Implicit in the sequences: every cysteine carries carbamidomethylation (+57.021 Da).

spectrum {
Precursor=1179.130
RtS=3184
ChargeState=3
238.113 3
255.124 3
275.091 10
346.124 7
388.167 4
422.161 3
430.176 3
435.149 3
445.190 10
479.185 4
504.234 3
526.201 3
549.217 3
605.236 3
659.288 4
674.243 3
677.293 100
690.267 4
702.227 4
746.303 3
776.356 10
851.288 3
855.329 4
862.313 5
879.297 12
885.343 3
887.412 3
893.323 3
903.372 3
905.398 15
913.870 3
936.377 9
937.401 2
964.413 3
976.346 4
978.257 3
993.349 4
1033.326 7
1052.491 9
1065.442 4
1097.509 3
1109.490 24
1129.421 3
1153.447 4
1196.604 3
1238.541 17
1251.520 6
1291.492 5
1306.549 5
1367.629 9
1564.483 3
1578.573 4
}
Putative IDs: {"NCAVCNCGGGPCDSVTGECLEEGFEVPTGCDK": "highly likely"}
Mods: only the fixed ones
Calculated mass: 3534.3561 Da
Explained intensity: 62%
Backbone bonds with an ion: 13 of 31
Species: Mus musculus
Neutral mass: 3534.368 Da
Stretches of unproven order: N1-A3, C5-C7, G10-V15, G17-E21, P27-T28, G29-K32
Fragment ions: 479.185: y4; 677.293: y6; 776.356: y7; 905.398: y8; 1052.491: y9; 1109.490: y10; 1238.541: y11; 913.870: y16^2; 964.413: y17^2; 346.124: b3; 445.190: b4; 879.297: b7; 993.349: b9; 659.288: y6-H2O; 702.227: b6-NH3; 1033.326: b10-NH3

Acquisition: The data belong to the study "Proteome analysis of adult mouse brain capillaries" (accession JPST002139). Biological source: Mus musculus. Sample details: time: adult. Digestion of the proteins employed trypsin. Instrument used: TripleTOF 5600.